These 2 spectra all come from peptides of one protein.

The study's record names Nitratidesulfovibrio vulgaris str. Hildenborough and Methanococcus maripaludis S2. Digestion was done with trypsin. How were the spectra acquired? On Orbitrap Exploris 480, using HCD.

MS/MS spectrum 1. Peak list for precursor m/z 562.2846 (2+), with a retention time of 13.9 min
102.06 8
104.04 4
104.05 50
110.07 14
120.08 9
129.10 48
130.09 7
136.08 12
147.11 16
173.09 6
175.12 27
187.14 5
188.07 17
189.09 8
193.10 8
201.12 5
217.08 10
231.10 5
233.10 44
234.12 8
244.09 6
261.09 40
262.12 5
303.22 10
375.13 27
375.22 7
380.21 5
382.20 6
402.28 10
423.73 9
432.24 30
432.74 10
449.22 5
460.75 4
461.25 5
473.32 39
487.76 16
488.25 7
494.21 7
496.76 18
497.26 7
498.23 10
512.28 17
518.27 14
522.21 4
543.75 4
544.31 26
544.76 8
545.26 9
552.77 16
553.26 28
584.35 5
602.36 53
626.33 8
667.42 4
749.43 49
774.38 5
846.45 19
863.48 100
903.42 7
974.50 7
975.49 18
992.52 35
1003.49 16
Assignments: 175.12 = y1+, 303.22 = y2+, 402.28 = y3+, 473.32 = y4+, 602.36 = y5+, 749.43 = y6+, 375.22 = y6++, 863.48 = y7+, 432.24 = y7++, 992.52 = y8+, 496.76 = y8++, 261.09 = b2+, 375.13 = b3+, 522.21 = b4+, 584.35 = y5-H2O+, 846.45 = y7-NH3+, 423.73 = y7-NH3++, 974.50 = y8-H2O+, 975.49 = y8-NH3+, 487.76 = y8-H2O++, 488.25 = y8-NH3++, 233.10 = a2+, 494.21 = a4+, 234.12 = NF-CO internal, 244.09 = EN internal, 262.12 = NF internal, 102.06 = immonium E, 104.05 = immonium M, 120.08 = immonium F
Assignment: MENFEAVKR - 99%

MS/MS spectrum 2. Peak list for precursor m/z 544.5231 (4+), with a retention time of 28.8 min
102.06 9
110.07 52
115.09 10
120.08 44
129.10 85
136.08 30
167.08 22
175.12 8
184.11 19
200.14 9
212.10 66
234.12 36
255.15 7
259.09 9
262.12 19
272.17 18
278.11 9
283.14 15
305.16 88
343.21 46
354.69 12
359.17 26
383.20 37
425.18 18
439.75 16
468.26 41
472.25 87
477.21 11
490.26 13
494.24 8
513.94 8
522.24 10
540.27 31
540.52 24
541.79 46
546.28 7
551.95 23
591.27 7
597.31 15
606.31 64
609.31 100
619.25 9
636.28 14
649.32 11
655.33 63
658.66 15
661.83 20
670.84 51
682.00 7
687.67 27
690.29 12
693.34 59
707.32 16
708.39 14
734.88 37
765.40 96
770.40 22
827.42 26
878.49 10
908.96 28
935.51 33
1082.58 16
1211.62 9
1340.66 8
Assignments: 175.12 = y1+, 272.17 = y2+, 343.21 = y3+, 472.25 = y4+, 609.31 = y5+, 305.16 = y5++, 708.39 = y6+, 354.69 = y6++, 765.40 = y7+, 383.20 = y7++, 878.49 = y8+, 439.75 = y8++, 935.51 = y9+, 468.26 = y9++, 1082.58 = y10+, 541.79 = y10++, 1211.62 = y11+, 606.31 = y11++, 1340.66 = y12+, 670.84 = y12++, 734.88 = y13++, 490.26 = y13+++, 770.40 = y14++, 513.94 = y14+++, 827.42 = y15++, 551.95 = y15+++, 908.96 = y16++, 655.33 = y17+++, 693.34 = y18+++, 212.10 = b2+, 359.17 = b3+, 522.24 = b4+, 636.28 = b5+, 707.32 = b6+, 255.15 = y2-NH3+, 597.31 = y11-H2O++, 661.83 = y12-H2O++, 619.25 = b5-NH3+, 690.29 = b6-NH3+, 184.11 = a2+, 494.24 = a4+, 540.27 = p-NH3++++, 200.14 = AK internal, 234.12 = NF-CO internal, 259.09 = EE internal, 262.12 = NF internal, 278.11 = YN internal, 425.18 = NFY internal, 102.06 = immonium E, 110.07 = immonium H, 120.08 = immonium F, 136.08 = immonium Y, 540.52 = p-NH3++++ 13C
Assignment: PNFYNAKEEFGIGVHEAPR - 99%

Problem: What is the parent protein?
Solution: Coenzyme F420 hydrogenase subunit alpha (fruA, Q6LXG9, Methanococcus maripaludis).

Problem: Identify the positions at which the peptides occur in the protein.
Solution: MENFEAVKR (294-302), PNFYNAKEEFGIGVHEAPR (320-338).

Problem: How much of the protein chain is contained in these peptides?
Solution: 28 of 414 residues (7%).